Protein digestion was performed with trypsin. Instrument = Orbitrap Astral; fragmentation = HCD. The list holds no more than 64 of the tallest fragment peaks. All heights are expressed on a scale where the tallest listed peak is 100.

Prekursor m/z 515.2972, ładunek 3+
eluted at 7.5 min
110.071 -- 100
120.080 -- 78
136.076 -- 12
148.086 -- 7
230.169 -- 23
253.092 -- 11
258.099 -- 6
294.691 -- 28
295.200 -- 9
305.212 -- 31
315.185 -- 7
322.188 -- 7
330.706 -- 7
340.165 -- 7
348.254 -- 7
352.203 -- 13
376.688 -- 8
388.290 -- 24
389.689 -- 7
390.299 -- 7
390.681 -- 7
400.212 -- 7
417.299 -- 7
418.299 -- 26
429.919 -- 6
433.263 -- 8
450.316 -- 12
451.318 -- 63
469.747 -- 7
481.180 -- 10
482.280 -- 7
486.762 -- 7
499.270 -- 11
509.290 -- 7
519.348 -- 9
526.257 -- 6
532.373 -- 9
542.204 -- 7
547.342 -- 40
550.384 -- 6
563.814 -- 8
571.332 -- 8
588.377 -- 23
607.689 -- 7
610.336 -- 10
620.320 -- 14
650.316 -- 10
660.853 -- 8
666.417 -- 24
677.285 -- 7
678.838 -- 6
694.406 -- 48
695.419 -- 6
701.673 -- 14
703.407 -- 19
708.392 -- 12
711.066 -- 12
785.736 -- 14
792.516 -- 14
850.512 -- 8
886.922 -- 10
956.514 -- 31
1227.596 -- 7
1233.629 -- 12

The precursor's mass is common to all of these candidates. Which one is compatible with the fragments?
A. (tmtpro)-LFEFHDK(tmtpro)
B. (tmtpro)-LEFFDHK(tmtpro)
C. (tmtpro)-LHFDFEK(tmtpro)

Answer: B ((tmtpro)-LEFFDHK(tmtpro)).

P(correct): 0.98
Marked peaks: y1 451.318, y2 588.377, y2^2 294.691, y3 703.407, y3^2 352.203, y5^2 499.270, b1 418.299, b2 547.342, b3 694.406, b5 956.514, a1 390.299, a2 519.348, a3 666.417, parent-H2O^3 509.290, internal DH 253.092, imm. H 110.071, imm. F 120.080, whole tag 305.212